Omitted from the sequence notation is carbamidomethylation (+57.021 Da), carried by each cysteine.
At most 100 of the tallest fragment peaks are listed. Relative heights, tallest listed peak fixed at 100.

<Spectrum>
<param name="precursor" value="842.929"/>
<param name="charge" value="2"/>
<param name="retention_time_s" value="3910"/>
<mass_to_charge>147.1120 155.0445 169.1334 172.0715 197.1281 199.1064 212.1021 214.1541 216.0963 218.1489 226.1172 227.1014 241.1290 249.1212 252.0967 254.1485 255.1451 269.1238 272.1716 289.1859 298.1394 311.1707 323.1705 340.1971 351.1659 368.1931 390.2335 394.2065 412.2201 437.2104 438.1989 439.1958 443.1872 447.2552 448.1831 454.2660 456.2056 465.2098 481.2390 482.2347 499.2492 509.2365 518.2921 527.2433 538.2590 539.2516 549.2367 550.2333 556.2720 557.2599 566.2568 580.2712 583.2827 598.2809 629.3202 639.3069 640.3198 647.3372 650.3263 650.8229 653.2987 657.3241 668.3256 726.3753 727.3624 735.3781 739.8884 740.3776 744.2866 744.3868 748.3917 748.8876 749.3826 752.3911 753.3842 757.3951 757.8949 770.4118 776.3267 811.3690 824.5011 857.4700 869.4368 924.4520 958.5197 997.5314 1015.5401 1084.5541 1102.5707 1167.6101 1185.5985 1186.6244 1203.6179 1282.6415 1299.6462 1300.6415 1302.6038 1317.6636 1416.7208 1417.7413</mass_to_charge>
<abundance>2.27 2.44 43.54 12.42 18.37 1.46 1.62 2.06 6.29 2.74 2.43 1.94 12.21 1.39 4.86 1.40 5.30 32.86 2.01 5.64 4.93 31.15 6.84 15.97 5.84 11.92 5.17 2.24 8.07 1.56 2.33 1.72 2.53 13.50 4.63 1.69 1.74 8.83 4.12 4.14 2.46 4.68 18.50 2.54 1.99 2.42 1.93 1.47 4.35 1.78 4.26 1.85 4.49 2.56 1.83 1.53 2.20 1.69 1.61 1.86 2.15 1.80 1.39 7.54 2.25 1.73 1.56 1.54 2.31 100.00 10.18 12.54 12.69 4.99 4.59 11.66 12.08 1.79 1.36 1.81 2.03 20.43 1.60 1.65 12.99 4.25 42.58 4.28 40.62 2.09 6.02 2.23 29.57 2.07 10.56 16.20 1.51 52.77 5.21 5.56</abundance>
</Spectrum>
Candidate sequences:
- GNPVNTSGTLPEAGTAAK (99%)
PTMs: none; Calculated mass: 1683.8428 Da; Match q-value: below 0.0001; Observed mass: 1683.843 Da
Peak identities: y1 = 147.1120; y2 = 218.1489; y3 = 289.1859; y4 = 390.2335; y5 = 447.2552; y6 = 518.2921; y7 = 647.3372; y8 = 744.3868; y9 = 857.4700; y10 = 958.5197; y11 = 1015.5401; y12 = 1102.5707; y13 = 1203.6179; y14 = 1317.6636; y15 = 1416.7208; y16 2+ = 757.3951; b2 = 172.0715; b3 = 269.1238; b4 = 368.1931; b5 = 482.2347; b6 = 583.2827; y7-H2O = 629.3202; y8-H2O = 726.3753; y8-NH3 = 727.3624; y11-H2O = 997.5314; y12-H2O = 1084.5541; y13-H2O = 1185.5985; y14-H2O = 1299.6462; y14-NH3 = 1300.6415; y14-H2O 2+ = 650.3263; y14-NH3 2+ = 650.8229; y16-H2O 2+ = 748.3917; y16-NH3 2+ = 748.8876; b2-NH3 = 155.0445; b3-NH3 = 252.0967; b4-NH3 = 351.1659; b5-NH3 = 465.2098; b6-NH3 = 566.2568; a3 = 241.1290; a4 = 340.1971; internal PV-CO = 169.1334; internal PV = 197.1281; internal PE-CO = 199.1064; internal NP = 212.1021; internal NT = 216.0963; internal PE = 227.1014; internal PEA = 298.1394; internal NPV = 311.1707; internal PVNT = 412.2201; internal PEAGT = 456.2056; internal PVNTS = 499.2492; internal PEAGTA = 527.2433; internal PVNTSG = 556.2720; y16-NH3 2+ isotope = 749.3826; y16 2+ isotope = 757.8949

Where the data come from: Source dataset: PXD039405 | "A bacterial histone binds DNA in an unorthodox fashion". Sample conditions: organism: Bdellovibrio bacteriovorus; material: cells; extract: whole cell extract; method: Q Exactive, HCD, 120 min gradient. The digest was prepared with trypsin. The fragments were produced by HCD.